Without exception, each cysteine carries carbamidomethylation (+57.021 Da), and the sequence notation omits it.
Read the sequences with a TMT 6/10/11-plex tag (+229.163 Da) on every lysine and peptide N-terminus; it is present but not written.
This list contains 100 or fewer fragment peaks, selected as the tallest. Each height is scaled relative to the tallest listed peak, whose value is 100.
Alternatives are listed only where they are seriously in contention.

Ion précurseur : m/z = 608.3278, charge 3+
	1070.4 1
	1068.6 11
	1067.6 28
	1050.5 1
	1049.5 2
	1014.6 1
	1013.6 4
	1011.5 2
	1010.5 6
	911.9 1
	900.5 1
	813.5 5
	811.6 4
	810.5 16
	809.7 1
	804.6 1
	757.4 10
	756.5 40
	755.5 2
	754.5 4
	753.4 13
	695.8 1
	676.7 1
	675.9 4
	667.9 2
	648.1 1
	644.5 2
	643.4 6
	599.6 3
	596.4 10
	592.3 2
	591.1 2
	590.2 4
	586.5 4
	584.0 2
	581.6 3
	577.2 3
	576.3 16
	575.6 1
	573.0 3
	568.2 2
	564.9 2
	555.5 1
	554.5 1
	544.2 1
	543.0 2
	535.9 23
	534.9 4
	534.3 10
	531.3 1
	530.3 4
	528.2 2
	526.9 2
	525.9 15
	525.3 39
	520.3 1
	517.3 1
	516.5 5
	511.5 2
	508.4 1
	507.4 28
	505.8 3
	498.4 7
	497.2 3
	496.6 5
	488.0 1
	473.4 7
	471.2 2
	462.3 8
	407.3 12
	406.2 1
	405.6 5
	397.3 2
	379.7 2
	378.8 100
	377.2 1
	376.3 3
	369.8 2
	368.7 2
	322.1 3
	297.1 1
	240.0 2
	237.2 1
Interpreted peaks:
376.3  y1 +K
473.4  y2 +P
530.3  y3 +G
643.4  y4 +P[+15.9949]
756.5  y5 +P[+15.9949]
378.8  y5^2+
813.5  y6 +G
407.3  y6^2+
1013.6  y8 +P[+15.9949]S
507.4  y8^2+
535.9  y9^2+ +G
528.2  b4
753.4  b6 +PQ
810.5  b7 +G
462.3  b8^2+ +P[+15.9949]
1010.5  b9 +S
505.8  b9^2+
1067.6  b10 +G
534.3  b10^2+
675.9  b13^2+ +P[+15.9949]P[+15.9949]G
525.3  b10-H2O^2+
531.3  y3 isotope
644.5  y4 isotope
754.5  b6 isotope
757.4  y5 isotope
811.6  b7 isotope
1011.5  b9 isotope
1014.6  y8 isotope
1068.6  b10 isotope
Call: GPSGPQGP[+15.9949]SGP[+15.9949]P[+15.9949]GPK (0.90)
PTMs: oxidation on P8, oxidation on P11 and oxidation on P12 | Formula: C73[13C]8H129N19[15N]2O26 | Calculated mass: 1821.9627 Da | Matched intensity: 73% | From protein: Collagen alpha-1(I) chain (Col1a1, P11087) | Organism: Mus musculus

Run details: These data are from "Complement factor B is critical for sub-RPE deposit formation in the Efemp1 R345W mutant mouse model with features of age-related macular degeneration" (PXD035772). Sample organism: Mus musculus. Proteins were subjected to digestion with trypsin. Tandem mass spectra were obtained on Orbitrap Fusion Lumos by means of CID fragmentation. Fragments were measured at unit resolution, so match them within 0.5 m/z.